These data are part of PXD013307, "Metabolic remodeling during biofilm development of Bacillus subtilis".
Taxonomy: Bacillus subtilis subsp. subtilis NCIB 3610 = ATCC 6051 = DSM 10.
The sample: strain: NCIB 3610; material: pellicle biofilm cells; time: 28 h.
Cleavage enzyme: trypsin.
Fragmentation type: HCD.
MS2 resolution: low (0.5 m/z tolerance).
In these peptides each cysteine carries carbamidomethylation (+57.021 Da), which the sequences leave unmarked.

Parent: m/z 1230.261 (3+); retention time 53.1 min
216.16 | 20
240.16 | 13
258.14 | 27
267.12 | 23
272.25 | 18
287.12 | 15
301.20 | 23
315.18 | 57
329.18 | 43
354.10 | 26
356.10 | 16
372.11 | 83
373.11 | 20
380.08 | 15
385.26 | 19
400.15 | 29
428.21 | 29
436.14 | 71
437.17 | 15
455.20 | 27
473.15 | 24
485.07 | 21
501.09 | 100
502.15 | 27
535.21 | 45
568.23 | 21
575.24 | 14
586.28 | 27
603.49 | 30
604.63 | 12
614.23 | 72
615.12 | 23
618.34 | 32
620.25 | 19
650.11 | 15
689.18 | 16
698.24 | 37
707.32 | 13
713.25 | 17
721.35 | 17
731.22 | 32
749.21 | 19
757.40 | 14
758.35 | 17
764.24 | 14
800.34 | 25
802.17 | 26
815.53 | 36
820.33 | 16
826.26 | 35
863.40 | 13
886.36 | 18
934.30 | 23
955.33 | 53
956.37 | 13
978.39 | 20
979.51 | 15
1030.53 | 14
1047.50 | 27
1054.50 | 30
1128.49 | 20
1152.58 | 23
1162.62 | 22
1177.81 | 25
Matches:
1) AYHEIWLDEERVAGTPEEEVEPMYGPLYLPR (prob. 0.99)
PTMs: none | Share of listed intensity explained: 35% | Bond coverage: 11 of 30 | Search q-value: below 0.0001 | Organism: Bacillus subtilis | Measured neutral mass: 3687.761 Da
Labelled peaks: y2 at 272.25; b3-18 at 354.10; b3 at 372.11; b3 isotope at 373.11; y3 at 385.26; a4 at 473.15; b4 at 501.09; b4 isotope at 502.15; a5 at 586.28; b5 at 614.23; b5 isotope at 615.12; y6 at 758.35; b6 at 800.34; y7 at 815.53; b15^2+ at 886.36; b18-18^2+ at 1054.50; b19^2+ at 1128.49; b20^2+ at 1177.81